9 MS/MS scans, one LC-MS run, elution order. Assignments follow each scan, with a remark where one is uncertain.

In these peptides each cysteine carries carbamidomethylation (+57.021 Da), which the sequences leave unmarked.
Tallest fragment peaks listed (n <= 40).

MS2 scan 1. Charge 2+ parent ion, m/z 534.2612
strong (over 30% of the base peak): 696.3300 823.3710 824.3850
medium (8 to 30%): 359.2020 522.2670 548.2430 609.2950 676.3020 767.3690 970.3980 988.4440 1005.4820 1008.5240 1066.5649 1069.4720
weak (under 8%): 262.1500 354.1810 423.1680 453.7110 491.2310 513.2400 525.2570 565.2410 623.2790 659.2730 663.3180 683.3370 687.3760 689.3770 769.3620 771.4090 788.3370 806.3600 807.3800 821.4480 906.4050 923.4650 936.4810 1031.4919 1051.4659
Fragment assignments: 262.1500 is y2 +SR, 359.2020 is y3 +P, 522.2670 is y4 +Y, 609.2950 is y5 +S, 696.3300 is y6 +S, 767.3690 is y7 +A, 824.3850 is y8 +G, 923.4650 is y9 +V, 806.3600 is b9, 453.7110 is y9-NH3^2, 354.1810 is b5-H2O, 525.2570 is precursor-H2O^2
Call: GSVGASSYPSR (confident)

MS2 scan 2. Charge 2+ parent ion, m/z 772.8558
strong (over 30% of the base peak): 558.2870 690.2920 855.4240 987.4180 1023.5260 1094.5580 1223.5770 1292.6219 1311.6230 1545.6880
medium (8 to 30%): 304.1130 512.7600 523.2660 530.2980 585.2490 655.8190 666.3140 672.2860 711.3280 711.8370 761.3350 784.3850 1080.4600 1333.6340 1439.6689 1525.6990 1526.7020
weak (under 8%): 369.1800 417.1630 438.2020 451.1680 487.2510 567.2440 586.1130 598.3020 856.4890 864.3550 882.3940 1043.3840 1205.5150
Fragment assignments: 451.1680 is y4, 690.2920 is y7 +PAA, 761.3350 is y8 +A, 987.4180 is y10 +PE, 487.2510 is b5, 558.2870 is b6 +A, 784.3850 is b8 +PE, 855.4240 is b9 +A, 1023.5260 is b11 +PA, 1094.5580 is b12 +A, 1223.5770 is b13 +E, 655.8190 is b14^2 +S, 1439.6689 is b15 +E, 304.1130 is y3-H2O, 672.2860 is y7-H2O, 369.1800 is b4-NH3, 1292.6219 is b14-H2O, 711.3280 is b15-H2O^2, 711.8370 is b15-NH3^2, 530.2980 is a6, 417.1630 is AESE internal, 585.2490 is PAAESE internal
Call: KAEGTAPEAPAAESES (confident)

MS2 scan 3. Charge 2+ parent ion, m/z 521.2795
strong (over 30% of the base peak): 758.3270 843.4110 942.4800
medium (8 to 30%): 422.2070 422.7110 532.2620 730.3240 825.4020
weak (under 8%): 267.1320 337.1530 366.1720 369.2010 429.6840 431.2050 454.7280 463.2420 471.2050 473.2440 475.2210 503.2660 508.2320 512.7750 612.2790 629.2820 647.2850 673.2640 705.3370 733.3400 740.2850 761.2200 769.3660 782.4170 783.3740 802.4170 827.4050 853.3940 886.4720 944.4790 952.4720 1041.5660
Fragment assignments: 369.2010 is y3 +HGR, 532.2620 is y4 +Y, 647.2850 is y5 +D, 730.3240 is y6 +T(-18.01), 843.4110 is y7 +L, 422.2070 is y7^2, 942.4800 is y8 +V, 629.2820 is y5-H2O, 825.4020 is y7-H2O, 475.2210 is LT(-18.01)DY internal
Call: VVLT(-18.01)DYHGR (fairly confident); or VVLTD(-18.01)YHGR (doubtful)

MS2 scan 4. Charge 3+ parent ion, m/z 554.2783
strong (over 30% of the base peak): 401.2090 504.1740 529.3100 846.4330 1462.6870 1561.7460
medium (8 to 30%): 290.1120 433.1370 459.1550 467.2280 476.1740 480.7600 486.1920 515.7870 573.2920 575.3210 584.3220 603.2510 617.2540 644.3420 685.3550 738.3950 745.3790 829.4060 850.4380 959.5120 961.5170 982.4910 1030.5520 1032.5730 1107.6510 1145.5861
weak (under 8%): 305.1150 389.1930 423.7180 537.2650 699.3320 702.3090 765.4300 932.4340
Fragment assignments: 401.2090 is y3 +PER, 529.3100 is y4 +K, 644.3420 is y5 +D, 745.3790 is y6 +T, 846.4330 is y7 +T, 423.7180 is y7^2, 959.5120 is y8 +I, 1030.5520 is y9 +A, 515.7870 is y9^2, 1145.5861 is y10 +D, 573.2920 is y10^2, 1462.6870 is y13 +N(-17.03)GY, 1561.7460 is y14 +V, 702.3090 is b7, 829.4060 is y7-NH3, 433.1370 is N(-17.03)GYD internal
Call: VVN(-17.03)GYDAITTDKPER (leaning)

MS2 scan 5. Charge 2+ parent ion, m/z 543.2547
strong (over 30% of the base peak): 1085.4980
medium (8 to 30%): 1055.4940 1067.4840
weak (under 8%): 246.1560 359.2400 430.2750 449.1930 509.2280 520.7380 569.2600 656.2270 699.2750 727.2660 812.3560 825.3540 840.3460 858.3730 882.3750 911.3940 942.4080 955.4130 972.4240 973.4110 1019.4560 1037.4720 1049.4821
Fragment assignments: 246.1560 is y2 +AR, 359.2400 is y3 +I, 430.2750 is y4 +A, 569.2600 is y5 +D(+23.96), 858.3730 is y8 +SAM, 972.4240 is y10 +GG, 656.2270 is b7, 727.2660 is b8 +A, 840.3460 is b9 +I, 911.3940 is b10 +A, 449.1930 is y9-H2O^2, 699.2750 is a8, 812.3560 is a9, 1085.4980 is precursor
Call: IGGSAMDAIAR and an aluminium ion in place of three protons (+23.958 Da), position not fixed by the fragments (tentative)

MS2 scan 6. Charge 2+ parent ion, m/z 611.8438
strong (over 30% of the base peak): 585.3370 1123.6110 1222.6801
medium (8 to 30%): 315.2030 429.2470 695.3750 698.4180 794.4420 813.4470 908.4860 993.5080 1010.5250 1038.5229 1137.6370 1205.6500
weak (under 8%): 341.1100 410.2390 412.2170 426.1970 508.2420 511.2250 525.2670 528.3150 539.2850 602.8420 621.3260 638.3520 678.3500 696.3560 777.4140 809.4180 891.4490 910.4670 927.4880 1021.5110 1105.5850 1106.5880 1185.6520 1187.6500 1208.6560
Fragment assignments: 315.2030 is y3 +PAK, 429.2470 is y4 +N, 528.3150 is y5 +V, 585.3370 is y6 +G, 698.4180 is y7 +L, 813.4470 is y8 +D, 927.4880 is y9 +N, 1010.5250 is y10 +T(-18.01), 1123.6110 is y11 +L, 410.2390 is b4, 525.2670 is b5 +D, 638.3520 is b6 +L, 695.3750 is b7 +G, 794.4420 is b8 +V, 908.4860 is b9 +N, 412.2170 is y4-NH3, 910.4670 is y9-NH3, 993.5080 is y10-NH3, 1106.5880 is y11-NH3, 508.2420 is b5-NH3, 621.3260 is b6-NH3, 678.3500 is b7-NH3, 777.4140 is b8-NH3, 891.4490 is b9-NH3, 602.8420 is precursor-H2O^2, 1222.6801 is precursor, 426.1970 is LT(-18.01)ND internal
Call: VLT(-18.01)NDLGVNPAK (fairly confident)

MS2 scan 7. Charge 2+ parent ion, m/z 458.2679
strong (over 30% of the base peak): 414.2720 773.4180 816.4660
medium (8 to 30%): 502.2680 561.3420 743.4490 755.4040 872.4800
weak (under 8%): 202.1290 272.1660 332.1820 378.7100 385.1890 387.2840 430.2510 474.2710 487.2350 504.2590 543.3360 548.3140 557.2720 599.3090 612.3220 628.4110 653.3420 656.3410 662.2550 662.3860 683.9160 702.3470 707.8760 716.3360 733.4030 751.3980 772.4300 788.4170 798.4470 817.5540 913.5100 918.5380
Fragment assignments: 414.2720 is y4, 561.3420 is y5 +F, 662.3860 is y6 +T, 816.4660 is y8 +AT(-18.01), 502.2680 is b5, 656.3410 is b7 +PG, 798.4470 is y8-H2O, 474.2710 is a5
Call: VAT(-18.01)TFPGIK (fairly confident)

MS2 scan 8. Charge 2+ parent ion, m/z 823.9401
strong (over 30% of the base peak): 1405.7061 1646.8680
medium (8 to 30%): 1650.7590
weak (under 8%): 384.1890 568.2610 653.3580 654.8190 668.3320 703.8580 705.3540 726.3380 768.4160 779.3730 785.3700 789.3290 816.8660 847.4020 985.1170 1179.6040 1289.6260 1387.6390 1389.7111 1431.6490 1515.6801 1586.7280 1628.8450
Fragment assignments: 1179.6040 is y11, 654.8190 is y12^2 +E, 1405.7061 is y13 +P, 653.3580 is b6, 1646.8680 is precursor
Call: LKPEGQFDNLASVTK (leaning)

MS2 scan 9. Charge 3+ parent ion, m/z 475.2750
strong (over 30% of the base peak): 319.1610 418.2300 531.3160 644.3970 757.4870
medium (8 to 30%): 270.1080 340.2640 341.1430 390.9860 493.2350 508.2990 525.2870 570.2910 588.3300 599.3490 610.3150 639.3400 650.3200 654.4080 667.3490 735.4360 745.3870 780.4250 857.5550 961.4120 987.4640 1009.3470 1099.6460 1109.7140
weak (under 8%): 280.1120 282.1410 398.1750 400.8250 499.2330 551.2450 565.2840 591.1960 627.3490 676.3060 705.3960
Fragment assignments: 319.1610 is y3 +N(+0.98)GK, 418.2300 is y4 +V, 531.3160 is y5 +L, 644.3970 is y6 +I, 757.4870 is y7 +L, 1099.6460 is y10 +DQV, 627.3490 is y12^2 +GP, 667.3490 is b7, 780.4250 is b8 +L, 551.2450 is b6-NH3, 650.3200 is b7-NH3, 270.1080 is GPD internal, 341.1430 is PDQ internal
Call: GLGPDQVLILVN(+0.98)GK (fairly confident)

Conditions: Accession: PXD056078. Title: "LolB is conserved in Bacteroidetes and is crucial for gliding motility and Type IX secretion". Organism of origin: Flavobacterium johnsoniae. Proteins were cut into peptides with trypsin. The data come from timsTOF Pro.